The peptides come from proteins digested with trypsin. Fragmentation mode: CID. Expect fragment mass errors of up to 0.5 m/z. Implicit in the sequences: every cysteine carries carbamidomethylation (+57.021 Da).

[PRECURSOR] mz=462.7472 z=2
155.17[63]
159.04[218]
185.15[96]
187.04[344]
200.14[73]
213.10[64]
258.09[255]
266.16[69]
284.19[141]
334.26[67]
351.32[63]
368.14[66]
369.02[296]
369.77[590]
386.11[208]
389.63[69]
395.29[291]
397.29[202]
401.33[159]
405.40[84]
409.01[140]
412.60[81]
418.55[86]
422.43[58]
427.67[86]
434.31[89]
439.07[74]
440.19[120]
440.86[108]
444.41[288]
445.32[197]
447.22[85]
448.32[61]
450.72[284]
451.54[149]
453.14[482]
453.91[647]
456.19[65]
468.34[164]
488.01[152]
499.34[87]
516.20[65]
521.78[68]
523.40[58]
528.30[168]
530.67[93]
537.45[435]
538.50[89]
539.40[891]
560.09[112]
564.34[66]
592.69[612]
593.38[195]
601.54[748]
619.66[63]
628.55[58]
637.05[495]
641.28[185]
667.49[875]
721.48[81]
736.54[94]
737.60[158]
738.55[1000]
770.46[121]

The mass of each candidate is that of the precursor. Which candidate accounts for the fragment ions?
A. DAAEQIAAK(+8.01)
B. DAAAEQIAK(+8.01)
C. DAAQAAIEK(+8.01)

C, DAAQAAIEK(+8.01). Totals of matched b and y ions: 11 for A, 9 for B and 16 for C.

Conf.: confident, 99%
Peaks accounted for: 155.17 = y1, 159.04 = a2, 187.04 = b2, 258.09 = b3, 266.16 = y2-H2O, 284.19 = y2, 334.26 = y6(2+), 368.14 = b4-H2O, 369.77 = y7(2+), 386.11 = b4, 397.29 = y3, 405.40 = y8(2+), 440.19 = b5-NH3, 453.91 = parent-H2O(2+), 468.34 = y4, 528.30 = b6, 539.40 = y5, 641.28 = b7, 667.49 = y6, 721.48 = y7-NH3, 738.55 = y7, 770.46 = b8